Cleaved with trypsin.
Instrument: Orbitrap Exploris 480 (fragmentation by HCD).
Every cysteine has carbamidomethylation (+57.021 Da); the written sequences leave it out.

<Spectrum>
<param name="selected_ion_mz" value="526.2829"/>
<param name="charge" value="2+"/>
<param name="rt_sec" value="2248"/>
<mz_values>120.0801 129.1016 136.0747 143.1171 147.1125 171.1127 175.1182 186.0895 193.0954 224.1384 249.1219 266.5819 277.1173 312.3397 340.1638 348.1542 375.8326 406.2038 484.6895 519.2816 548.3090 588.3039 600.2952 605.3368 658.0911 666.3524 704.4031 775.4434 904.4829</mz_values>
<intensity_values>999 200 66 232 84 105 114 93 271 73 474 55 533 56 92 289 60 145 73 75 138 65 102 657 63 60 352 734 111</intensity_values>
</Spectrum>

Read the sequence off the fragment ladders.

The precursor ion (m/z 526.2829, charge 2+) has a neutral mass of 1050.551 Da.

From a start of water plus a proton (19.018), the y ions read from the C-terminal end:
y1 175.1182: +156.1004 = R
y ion 548.3090: +373.1908 = unidentified residues
y ion 605.3368: +57.0278 = G
y ion 704.4031: +99.0663 = V
y ion 775.4434: +71.0403 = A
y ion 904.4829: +129.0395 = E
From the final y ion to the full peptide (MH+): 147.08 = F

The b ladder begins at 1.007 (a proton) and is read from the N-terminus:
b2 277.1173: +276.1100 = tentatively E + F, order unknown
b3 348.1542: +71.0369 = A

From these steps alone: FEAVG{373.1908}R.

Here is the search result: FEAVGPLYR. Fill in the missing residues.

PLY accounts for the 373.1908 gap (calc. 373.200).
Peptide mass: 1050.550 Da (calculated).

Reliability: 99%
Assigned peaks: 120.0801 = imm F, 136.0747 = imm Y, 143.1171 = internal AV-CO, 171.1127 = internal AV, 175.1182 = y1+, 249.1219 = a2+, 277.1173 = b2+, 348.1542 = b3+, 548.3090 = y4+, 588.3039 = y5-NH3+, 605.3368 = y5+, 704.4031 = y6+, 775.4434 = y7+, 904.4829 = y8+